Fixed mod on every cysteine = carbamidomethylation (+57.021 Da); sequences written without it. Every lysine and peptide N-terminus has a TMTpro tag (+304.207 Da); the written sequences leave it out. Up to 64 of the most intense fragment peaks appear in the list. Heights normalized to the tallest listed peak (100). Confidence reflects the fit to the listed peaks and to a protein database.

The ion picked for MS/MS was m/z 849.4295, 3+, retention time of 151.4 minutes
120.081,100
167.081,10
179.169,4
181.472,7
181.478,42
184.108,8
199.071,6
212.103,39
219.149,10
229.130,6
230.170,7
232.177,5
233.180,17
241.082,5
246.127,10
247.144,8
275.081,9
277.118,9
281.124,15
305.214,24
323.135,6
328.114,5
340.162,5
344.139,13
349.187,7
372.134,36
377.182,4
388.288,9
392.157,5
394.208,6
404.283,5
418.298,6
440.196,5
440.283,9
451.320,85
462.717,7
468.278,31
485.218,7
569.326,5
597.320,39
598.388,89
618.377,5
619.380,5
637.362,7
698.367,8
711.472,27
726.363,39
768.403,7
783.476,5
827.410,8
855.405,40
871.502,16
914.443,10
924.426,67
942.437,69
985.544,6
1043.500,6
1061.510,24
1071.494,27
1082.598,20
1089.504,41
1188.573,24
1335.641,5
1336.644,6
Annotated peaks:
451.320: y1
598.388: y2
711.472: y3
871.502: y4
985.544: y5
1082.598: y6
468.278: b1
597.320: b2
726.363: b3
855.405: b4
942.437: b5
1089.504: b6
1188.573: b7
1335.641: b8
924.426: b5-H2O
1071.494: b6-H2O
440.283: a1
569.326: a2
698.367: a3
827.410: a4
914.443: a5
1061.510: a6
184.108: int PN-CO
212.103: int PN
219.149: int FV-CO
247.144: int FV
275.081: int NC
277.118: int FE
372.134: int PNC
485.218: int PNCL
120.081: immonium F
305.214: whole tag
1336.644: b8 13C
Best candidate: YEEESFVFEPNCLFK (almost certain, 99%)
Modified residues: only the fixed ones; Chemical formula: C106[13C]14H174N20[15N]4O34S; Monoisotopic mass: 2545.2696 Da; Intensity explained: 79%; Neutral mass: 2545.267 Da; Order not shown by the fragments: none

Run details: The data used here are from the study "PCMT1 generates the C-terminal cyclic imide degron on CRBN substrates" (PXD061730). Organisms in this study: Homo sapiens and Mus musculus. Sample conditions: run type: fraction series; material: hippocampus; tmt channels: wild type and Crbn knockout mice (4 each); fraction: 7. The digest was prepared with trypsin. Instrument and fragmentation method: Orbitrap Eclipse, HCD.